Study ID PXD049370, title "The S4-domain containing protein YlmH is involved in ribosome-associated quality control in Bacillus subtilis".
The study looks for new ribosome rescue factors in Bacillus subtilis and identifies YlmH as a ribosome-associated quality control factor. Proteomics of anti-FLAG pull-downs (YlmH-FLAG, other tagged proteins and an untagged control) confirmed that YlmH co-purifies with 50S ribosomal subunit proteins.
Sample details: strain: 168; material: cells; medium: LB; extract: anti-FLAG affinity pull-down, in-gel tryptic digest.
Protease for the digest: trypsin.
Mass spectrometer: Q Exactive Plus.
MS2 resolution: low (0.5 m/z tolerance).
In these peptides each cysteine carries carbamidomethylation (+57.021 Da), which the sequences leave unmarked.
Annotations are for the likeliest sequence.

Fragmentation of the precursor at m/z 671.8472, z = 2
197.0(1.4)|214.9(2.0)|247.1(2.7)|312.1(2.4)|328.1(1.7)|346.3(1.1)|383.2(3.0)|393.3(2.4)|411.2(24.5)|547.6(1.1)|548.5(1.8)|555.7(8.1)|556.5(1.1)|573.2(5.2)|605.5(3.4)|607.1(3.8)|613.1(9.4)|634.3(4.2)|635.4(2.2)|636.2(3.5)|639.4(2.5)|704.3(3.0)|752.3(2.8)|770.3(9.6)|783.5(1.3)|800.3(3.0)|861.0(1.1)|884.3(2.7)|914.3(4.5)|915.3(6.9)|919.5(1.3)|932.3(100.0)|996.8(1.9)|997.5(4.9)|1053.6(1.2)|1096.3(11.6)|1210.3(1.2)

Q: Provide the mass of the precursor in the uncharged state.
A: The value is 1341.680 Da, the product of (m/z − 1.00728) and 2.

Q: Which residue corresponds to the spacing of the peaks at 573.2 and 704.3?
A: The match is methionine (M): gap 131.1, residue mass 131.0.

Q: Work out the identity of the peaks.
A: y9 932.3 | b4 411.2 | b7 770.3 | y11-H2O^2 555.7 | y9-NH3 915.3 | y6 573.2 | b9 997.5 | y9-H2O 914.3 | a4 383.2 | y7 704.3 | b7-H2O 752.3 | y3 247.1 | b8 884.3 | b6 639.4 | b3 312.1 | b4-H2O 393.3 | b2-H2O 197.0

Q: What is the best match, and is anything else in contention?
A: TLPVPMMNIVNGG, probability 99%

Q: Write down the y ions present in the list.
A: y3, y6, y7 and y9.

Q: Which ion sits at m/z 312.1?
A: The ion b3 gives the peak at m/z 312.1; it corresponds to the first 3 residues (TLP), charge 1+.

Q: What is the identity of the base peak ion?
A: The peak at m/z 932.3 is assigned to y9, which represents the last 9 residues (PMMNIVNGG), charge 1+.